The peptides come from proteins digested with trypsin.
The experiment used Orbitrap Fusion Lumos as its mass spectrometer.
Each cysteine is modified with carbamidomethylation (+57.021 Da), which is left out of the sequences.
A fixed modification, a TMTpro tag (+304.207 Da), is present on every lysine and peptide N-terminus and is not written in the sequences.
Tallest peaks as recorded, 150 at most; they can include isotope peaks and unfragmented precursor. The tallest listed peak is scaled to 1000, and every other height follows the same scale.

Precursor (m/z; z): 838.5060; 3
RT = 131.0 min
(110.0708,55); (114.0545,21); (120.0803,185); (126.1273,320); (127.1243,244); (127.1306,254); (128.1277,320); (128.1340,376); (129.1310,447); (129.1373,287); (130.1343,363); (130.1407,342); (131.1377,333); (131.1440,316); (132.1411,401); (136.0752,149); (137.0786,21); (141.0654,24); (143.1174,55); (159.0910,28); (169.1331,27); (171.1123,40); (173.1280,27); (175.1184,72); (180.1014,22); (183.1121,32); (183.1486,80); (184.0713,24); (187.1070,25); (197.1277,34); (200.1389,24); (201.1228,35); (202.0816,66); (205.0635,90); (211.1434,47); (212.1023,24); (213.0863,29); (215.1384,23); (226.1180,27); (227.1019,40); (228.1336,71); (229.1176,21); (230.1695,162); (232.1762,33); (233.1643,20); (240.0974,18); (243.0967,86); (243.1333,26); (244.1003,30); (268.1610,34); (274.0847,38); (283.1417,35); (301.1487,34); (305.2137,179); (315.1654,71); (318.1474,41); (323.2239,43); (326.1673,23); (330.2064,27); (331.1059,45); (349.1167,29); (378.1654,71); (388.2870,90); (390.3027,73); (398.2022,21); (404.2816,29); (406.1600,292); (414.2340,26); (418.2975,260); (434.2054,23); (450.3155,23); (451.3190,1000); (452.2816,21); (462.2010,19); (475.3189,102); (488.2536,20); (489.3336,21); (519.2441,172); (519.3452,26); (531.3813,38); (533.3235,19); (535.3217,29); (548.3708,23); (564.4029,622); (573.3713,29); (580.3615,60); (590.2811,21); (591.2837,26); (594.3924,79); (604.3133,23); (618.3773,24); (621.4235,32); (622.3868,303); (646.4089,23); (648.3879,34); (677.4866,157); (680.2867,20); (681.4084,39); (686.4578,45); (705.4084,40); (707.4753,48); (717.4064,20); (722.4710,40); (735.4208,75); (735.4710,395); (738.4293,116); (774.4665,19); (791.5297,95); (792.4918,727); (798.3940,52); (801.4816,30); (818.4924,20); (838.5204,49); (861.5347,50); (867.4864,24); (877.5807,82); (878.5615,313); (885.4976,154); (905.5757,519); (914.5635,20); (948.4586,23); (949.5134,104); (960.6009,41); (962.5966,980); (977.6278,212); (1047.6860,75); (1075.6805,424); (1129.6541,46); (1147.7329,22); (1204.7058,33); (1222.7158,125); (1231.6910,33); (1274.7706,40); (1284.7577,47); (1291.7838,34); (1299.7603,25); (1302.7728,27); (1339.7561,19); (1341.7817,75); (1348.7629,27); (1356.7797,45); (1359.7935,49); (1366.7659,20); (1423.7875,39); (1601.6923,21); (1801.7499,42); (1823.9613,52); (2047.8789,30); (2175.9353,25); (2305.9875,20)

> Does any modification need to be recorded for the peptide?
Yes, it carries oxidation on M9.

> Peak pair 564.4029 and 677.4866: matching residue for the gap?
The separation is 113.0837, consistent with leucine or isoleucine (L/I) at residue mass 113.0841.

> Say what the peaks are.
y1 +K (451.32); y2 +L (564.40); y3 +L (677.49); y4 +N (791.53); y5 +S (878.56); y6 +V (977.63); y8 +GI (1147.73); y10 +GS (1291.78); b1 +I (418.30); b2 +G (475.32); b3 +F (622.39); b4 +L (735.47); b5 +G (792.49); b6 +L (905.58); b7 +G (962.60); b8 +L (1075.68); b9 +M(ox) (1222.72); b11 +GS (1366.77); b12 +G (1423.79); y5-NH3 (861.53); y6-NH3 (960.60); y10-NH3 (1274.77); b9-H2O (1204.71); b11-CH4SO (1302.77); b11-H2O (1348.76); b12-CH4SO (1359.79); a1 (390.30); a3 (594.39); a4 (707.48); a6 (877.58); a8 (1047.69); internal-LG-CO (143.12); internal-LG (171.11); internal-SN-H2O (184.07); internal-VS (187.11); internal-NL-CO (200.14); internal-SN (202.08); internal-M(ox)G (205.06); internal-NL (228.13); internal-VSN-H2O (283.14); internal-VSN (301.15); internal-SNL (315.17); internal-GLM(ox) (318.15); internal-M(ox)GSG (349.12); internal-IVSN (414.23); Imm-F (120.08); whole tag (305.21); reporter (126.13); reporter (127.12); reporter (127.13); reporter (128.13); reporter (128.13); reporter (129.13); reporter (129.14); reporter (130.13); reporter (130.14); reporter (131.14); reporter (131.14); reporter (132.14)

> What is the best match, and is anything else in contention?
IGFLGLGLM(ox)GSGIVSNLLK 99%
Looks chimeric with: TLESVDPLGGLNTIDILTAIR (3+), giving y1 (175.12); b2 (519.35); y5 (573.37); b3 (648.39); y6 (686.46); b4 (735.42); y7 (801.48); y8 (914.56); b6 (949.51); y10 (1129.65); y12 (1299.76); y13 (1356.78)